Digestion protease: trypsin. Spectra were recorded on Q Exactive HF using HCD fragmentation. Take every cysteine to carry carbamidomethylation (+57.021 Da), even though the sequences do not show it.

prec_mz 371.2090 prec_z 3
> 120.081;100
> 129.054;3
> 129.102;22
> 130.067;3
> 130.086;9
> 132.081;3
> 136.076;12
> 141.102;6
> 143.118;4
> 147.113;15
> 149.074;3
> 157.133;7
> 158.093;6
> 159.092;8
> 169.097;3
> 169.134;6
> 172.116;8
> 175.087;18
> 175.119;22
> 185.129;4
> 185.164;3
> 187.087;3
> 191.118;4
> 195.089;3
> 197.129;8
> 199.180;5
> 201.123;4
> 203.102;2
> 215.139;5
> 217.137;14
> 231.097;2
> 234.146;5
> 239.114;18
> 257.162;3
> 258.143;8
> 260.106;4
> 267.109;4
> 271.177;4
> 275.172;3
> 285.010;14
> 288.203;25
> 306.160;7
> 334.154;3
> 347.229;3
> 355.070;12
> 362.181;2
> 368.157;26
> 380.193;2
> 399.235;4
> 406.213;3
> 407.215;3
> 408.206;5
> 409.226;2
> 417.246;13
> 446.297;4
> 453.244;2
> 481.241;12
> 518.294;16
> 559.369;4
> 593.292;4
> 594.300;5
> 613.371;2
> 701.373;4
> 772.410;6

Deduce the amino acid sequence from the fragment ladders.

The neutral mass is 1110.605 Da for the 3+ precursor at m/z 371.2090.

Start at 19.018 (water plus a proton) and follow the y series from the C-terminus:
y1 175.119: +156.101 = R
y2 288.203: +113.084 = L/I
y3 417.246: +129.043 = E
y4 518.294: +101.048 = T
From the final y ion to the full peptide (MH+): 593.32 = an open gap

b ladder (N-terminus first), start = proton (1.007):
b2 239.114: +238.107 = tentatively H + T, order unknown
b3 368.157: +129.043 = E
b4 481.241: +113.084 = L/I

From b 481.241, y 518.294 and the neutral mass: 113.08 = L/I

Result: <gap 238.107>ELLTELR, incomplete where a mass is shown. Each L may be isoleucine.

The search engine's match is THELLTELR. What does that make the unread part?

TH accounts for the 238.107 gap (calc. 238.107).
Calculated mass 1110.603 Da; observed 1110.605 Da.

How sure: 99%
Assigned peaks: b3 at 368.157, y2 at 288.203, y1 at 175.119, b2 at 239.114, y4 at 518.294, y3 at 417.246, b4 at 481.241, y1-NH3 at 158.093, y2-NH3 at 271.177, y3-H2O at 399.235, a4 at 453.244, internal-HEL at 380.193, internal-HEL-H2O at 362.181, y5-H2O at 613.371